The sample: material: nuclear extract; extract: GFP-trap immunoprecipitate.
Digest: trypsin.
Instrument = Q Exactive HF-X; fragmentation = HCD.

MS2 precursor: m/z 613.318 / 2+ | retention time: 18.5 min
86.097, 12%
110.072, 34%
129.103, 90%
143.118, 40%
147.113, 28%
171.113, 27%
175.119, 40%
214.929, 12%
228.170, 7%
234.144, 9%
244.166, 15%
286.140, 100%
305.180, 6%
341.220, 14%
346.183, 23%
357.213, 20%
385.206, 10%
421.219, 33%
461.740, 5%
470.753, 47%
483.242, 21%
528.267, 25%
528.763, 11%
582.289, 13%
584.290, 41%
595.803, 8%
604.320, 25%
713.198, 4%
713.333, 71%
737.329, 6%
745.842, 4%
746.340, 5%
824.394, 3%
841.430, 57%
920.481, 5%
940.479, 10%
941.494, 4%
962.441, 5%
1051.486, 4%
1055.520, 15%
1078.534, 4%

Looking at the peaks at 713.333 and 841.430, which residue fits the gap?
For a gap of 128.097, the match is lysine (K), with residue mass 128.095.

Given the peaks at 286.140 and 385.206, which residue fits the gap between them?
Gap: 99.066 | Match: valine (V) | Residue mass: 99.068

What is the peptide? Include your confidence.
GLDVKETHGNR - 0.99

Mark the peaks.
{"175.119": "y1", "346.183": "y3", "483.242": "y4", "584.290": "y5", "713.333": "y6", "841.430": "y7", "421.219": "y7++", "470.753": "y8++", "1055.520": "y9", "528.267": "y9++", "171.113": "b2", "286.140": "b3", "385.206": "b4", "824.394": "y7-NH3", "461.740": "y8-H2O++", "143.118": "a2", "357.213": "a4", "604.320": "prec-H2O++", "228.170": "int VK", "86.097": "Imm-L/I", "110.072": "Imm-H"}

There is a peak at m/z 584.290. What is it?
m/z 584.290 is due to y5, that is, the last 5 residues (THGNR), charge 1+.